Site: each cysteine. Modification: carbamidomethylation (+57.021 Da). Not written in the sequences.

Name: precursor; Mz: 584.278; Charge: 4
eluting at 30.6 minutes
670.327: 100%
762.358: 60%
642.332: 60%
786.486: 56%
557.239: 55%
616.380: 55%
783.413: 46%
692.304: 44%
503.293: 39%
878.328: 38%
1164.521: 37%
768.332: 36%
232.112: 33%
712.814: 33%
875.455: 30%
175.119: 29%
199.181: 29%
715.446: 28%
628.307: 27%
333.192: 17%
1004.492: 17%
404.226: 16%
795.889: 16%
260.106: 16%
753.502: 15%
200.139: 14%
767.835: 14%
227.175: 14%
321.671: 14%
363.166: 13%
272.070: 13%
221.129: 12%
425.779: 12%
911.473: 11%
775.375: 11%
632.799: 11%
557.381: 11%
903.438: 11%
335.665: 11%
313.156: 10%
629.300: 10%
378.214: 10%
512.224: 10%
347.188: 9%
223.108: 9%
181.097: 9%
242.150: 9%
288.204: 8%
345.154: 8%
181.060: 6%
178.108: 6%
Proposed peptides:
  DNRGNLLQCVCTGNGRGEWK	probable
Modifications: only the fixed ones
Molecular formula: C94H152N34O32S2
Monoisotopic mass: 2333.0753 Da
Bonds covered: 8 of 19
Species: Mus musculus
Residues the ladder does not order: D1-N5, C9-V10, G13-E18, W19-K20
Annotation:
mz,ion
333.19,y2+
903.44,y8+
1004.49,y9+
1164.52,y10+
557.24,b5+
670.33,b6+
335.67,b6++
783.41,b7+
911.47,b8+
223.11,y3-NH3++
767.84,y13-NH3++
642.33,a6+

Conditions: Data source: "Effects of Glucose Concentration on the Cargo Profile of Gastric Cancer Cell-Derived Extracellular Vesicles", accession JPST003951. In terms of species, the sample is from Mus musculus. Sample details: strain: GAN-KP gastric cancer cells; material: extracellular vesicles from conditioned medium. Protein digestion was performed with trypsin. For these measurements the instrument was Q Exactive.